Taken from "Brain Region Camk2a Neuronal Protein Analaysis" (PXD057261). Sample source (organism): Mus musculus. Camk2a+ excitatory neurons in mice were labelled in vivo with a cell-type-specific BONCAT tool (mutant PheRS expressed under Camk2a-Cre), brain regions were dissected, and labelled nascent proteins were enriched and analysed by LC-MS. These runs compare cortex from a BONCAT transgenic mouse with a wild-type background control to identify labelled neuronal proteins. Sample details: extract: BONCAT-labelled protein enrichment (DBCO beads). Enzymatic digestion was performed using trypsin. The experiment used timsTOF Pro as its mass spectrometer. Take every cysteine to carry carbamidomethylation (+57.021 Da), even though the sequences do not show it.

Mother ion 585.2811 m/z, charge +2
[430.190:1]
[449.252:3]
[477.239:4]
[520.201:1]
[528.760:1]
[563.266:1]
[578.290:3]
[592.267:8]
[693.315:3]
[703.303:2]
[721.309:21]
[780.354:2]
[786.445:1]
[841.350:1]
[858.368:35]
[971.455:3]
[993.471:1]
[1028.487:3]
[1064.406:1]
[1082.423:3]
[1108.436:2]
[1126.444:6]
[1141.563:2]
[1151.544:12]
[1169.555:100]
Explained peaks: 449.25 b4, 477.24 y4, 578.29 b5, 592.27 y5, 693.32 b6, 703.30 y6-H2O, 721.31 y6, 780.35 b7, 841.35 y7-NH3, 858.37 y7, 971.46 y8, 1028.49 y9, 1169.56 p
Top candidate: (+27.99)-LGIHEDSTNR
ID confidence: very likely, 85%
Molecular formula: C47H76N16O19 | Monoisotopic mass: 1168.5473 Da | Error: +0.3 ppm | Explained intensity: 85% | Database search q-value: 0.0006 | Order not shown by the fragments: T8-R10